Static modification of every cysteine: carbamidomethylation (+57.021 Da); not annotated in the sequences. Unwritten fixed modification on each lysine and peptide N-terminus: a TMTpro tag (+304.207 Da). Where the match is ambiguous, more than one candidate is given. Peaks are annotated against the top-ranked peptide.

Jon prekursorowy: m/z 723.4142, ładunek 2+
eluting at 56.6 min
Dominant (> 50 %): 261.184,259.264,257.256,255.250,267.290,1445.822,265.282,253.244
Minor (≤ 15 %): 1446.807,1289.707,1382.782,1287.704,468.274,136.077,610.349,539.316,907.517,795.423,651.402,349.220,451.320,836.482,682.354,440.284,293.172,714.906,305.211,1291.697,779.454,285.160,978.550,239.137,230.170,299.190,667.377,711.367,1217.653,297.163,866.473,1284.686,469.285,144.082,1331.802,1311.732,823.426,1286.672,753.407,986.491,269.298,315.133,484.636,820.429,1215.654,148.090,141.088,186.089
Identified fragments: Imm-Y 136.08, a1 440.28, y1 451.32, b1 468.27, b2 539.32, b3 610.35, y3 651.40, b4 667.38, parent-NH3^2 714.91, y4 779.45, b5 795.42, y5 836.48, b6 866.47, y6 907.52, y7 978.55, parent 1445.82
Top hit: YAAGQAEK 90%
PTMs: only the fixed ones
Molecular formula: C52[13C]14H106N12[15N]4O19
Share of listed intensity explained: 15%
Measured neutral mass: 1444.814 Da
Specificity: one end was not made by the enzyme
Residues whose order the peaks leave open: none

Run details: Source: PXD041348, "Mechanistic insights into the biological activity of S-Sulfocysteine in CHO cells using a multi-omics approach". Material from Cricetulus griseus was analysed. Sample details: run type: fraction series; strain: CHO-K1 GS; material: cells; extract: tryptic peptides, high pH reversed-phase fraction; fraction: fraction 2. Digest: trypsin. Source instrument: timsTOF Pro.